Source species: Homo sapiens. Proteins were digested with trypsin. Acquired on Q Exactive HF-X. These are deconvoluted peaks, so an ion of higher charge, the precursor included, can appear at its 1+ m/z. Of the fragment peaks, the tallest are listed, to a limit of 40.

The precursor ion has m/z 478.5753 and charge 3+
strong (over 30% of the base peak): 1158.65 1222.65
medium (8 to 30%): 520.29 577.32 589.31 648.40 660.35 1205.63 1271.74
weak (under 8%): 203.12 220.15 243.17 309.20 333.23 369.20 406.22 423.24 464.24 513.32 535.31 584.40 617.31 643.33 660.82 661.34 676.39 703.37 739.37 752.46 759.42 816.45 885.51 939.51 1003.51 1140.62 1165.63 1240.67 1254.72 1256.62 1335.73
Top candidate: IGR(+6)PM(ox)VAS(ph)PNQR(+6)
Assignment confidence: 0.99
Modifications: a heavy SILAC label on R3, oxidation on M5, phosphorylation on S8 and a heavy SILAC label on R12; Molecular formula: C43[13C]12H97N20O20PS; Calculated mass: 1432.7049 Da; Precursor mass error: -0.6 ppm; Intensity explained: 67%; Bonds covered: 7 of 11; Taxon: Homo sapiens; Precursor neutral mass: 1432.704 Da; Stretches of unproven order: G2-R3, P4-M5, A7-S8, Q11-R12
Peak identities: 220.15 -> internal GR(+6) | 309.20 -> y(2) | 333.23 -> b(3) | 406.22 -> y(3)-NH3 | 423.24 -> y(3) | 464.24 -> internal GR(+6)PM(ox) | 513.32 -> b(5)-CH4SO | 520.29 -> y(4) | 577.32 -> b(5) | 589.31 -> y(5)-H3PO4 | 648.40 -> a(6) | 660.35 -> y(6)-H3PO4 | 660.82 -> y(11) 2+ | 676.39 -> b(6) | 759.42 -> y(7)-H3PO4 | 816.45 -> b(8)-H3PO4 | 1003.51 -> y(9)-H3PO4 | 1165.63 -> y(10)-H3PO4 | 1222.65 -> y(11)-H3PO4 | 1256.62 -> y(11)-CH4SO